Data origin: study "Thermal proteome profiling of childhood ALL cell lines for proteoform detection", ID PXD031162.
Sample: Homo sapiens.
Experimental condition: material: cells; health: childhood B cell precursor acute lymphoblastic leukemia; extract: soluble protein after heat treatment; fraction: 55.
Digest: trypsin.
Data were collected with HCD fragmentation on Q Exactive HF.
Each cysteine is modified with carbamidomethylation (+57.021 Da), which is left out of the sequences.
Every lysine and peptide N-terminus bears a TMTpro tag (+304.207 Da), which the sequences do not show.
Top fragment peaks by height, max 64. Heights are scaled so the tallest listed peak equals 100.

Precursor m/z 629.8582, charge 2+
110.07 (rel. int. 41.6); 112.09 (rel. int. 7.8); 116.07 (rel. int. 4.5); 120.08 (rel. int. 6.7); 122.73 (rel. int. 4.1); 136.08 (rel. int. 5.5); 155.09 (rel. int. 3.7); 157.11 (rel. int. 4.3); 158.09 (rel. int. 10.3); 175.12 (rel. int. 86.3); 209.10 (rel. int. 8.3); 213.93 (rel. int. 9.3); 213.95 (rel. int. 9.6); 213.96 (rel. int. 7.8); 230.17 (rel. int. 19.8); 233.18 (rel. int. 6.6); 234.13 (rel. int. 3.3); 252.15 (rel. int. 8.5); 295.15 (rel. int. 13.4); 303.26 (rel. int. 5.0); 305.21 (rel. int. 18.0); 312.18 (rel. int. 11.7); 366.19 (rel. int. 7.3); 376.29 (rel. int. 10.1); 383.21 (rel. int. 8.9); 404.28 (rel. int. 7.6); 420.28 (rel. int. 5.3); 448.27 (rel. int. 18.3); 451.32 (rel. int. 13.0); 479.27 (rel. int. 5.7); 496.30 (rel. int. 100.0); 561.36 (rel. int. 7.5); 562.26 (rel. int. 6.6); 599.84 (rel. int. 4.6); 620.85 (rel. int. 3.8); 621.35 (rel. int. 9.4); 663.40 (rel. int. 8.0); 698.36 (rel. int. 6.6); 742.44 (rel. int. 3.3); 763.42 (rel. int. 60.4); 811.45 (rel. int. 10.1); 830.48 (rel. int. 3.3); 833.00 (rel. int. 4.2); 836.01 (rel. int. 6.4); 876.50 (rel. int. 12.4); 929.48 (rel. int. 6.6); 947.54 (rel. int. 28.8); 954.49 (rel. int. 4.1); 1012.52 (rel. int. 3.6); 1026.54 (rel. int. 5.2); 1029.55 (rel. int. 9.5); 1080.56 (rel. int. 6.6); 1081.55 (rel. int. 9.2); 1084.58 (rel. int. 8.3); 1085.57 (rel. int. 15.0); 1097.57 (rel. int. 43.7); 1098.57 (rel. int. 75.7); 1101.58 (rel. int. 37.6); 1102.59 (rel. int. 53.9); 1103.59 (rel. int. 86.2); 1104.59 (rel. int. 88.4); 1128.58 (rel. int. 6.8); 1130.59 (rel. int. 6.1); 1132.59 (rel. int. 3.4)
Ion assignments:
175.12,y1 +R
312.18,y2 +H
383.21,y3 +A
496.30,y4 +I
698.36,y6 +SD
811.45,y7 +L
448.27,b1 +E(me)
561.36,b2 +L
763.42,b4 +SD
876.50,b5 +I
947.54,b6 +A
157.11,y1-H2O
158.09,y1-NH3
295.15,y2-NH3
366.19,y3-NH3
479.27,y4-NH3
420.28,a1
620.85,parent-H2O++
621.35,parent-NH3++
209.10,internal AH
110.07,imm(H)
112.09,imm(R-NH3)
305.21,cleaved tag
Sequence: E(me)LSDIAHR [90%]
Mods: methylation on E1; Precursor mass error: +1.3 ppm; Explained intensity: 44%; Cleavages seen: 6 of 7; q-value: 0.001; Organism: Homo sapiens; Observed mass: 1257.702 Da; Residues the ladder does not order: S3-D4